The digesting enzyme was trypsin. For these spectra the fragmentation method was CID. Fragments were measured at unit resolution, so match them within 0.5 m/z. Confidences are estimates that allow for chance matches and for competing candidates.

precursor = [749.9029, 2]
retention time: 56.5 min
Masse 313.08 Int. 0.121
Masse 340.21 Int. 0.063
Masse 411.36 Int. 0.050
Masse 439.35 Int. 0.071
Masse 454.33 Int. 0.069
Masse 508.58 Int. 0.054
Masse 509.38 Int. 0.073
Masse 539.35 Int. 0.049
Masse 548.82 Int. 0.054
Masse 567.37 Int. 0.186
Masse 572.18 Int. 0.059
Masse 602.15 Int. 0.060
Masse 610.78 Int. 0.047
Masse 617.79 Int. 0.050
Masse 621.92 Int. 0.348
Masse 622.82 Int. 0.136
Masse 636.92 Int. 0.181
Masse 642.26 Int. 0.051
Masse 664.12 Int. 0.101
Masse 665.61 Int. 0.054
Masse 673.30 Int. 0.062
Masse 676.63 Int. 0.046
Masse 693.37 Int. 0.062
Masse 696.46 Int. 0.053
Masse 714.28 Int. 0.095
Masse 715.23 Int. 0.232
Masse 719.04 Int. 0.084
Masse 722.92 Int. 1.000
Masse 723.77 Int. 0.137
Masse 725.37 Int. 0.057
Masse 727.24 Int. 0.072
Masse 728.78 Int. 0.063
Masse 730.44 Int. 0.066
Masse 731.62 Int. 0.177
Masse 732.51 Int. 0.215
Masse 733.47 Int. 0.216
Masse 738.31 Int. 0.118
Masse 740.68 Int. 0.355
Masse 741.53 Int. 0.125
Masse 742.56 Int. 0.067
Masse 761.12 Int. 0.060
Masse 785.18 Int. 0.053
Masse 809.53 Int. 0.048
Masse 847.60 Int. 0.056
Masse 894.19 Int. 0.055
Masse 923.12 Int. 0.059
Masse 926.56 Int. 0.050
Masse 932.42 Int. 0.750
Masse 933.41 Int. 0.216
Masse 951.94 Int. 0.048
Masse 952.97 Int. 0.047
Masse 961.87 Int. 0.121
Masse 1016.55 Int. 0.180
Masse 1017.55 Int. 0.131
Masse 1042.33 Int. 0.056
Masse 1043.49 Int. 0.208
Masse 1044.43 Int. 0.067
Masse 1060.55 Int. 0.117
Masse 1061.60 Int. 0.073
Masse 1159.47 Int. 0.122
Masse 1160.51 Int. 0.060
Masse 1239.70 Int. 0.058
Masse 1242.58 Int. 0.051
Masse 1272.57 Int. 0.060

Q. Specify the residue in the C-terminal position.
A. K, that is, lysine.

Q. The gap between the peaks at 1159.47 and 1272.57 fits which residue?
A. The observed gap, 113.10, agrees with the residue mass of leucine or isoleucine (L/I), 113.08.

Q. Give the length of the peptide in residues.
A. The peptide has 13 residues.

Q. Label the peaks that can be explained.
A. y_8 932.42 | y_9 +Q 1060.55 | y_10 +V 1159.47 | y_11 +L 1272.57 | y_11^2 636.92 | y_12^2 +L 693.37 | b_3 +ILL 340.21 | b_4 +V 439.35 | b_5 +Q 567.37 | b_11 1239.70 | y_9-18 1042.33 | y_9-17 1043.49 | a_4 411.36 | a_5 539.35 | p-18^2 740.68 | y_8 M+1 933.41 | y_9-17 M+1 1044.43 | y_9 M+1 1061.60 | y_10 M+1 1160.51

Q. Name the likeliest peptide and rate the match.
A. ILLVQPDDTDELK [confident]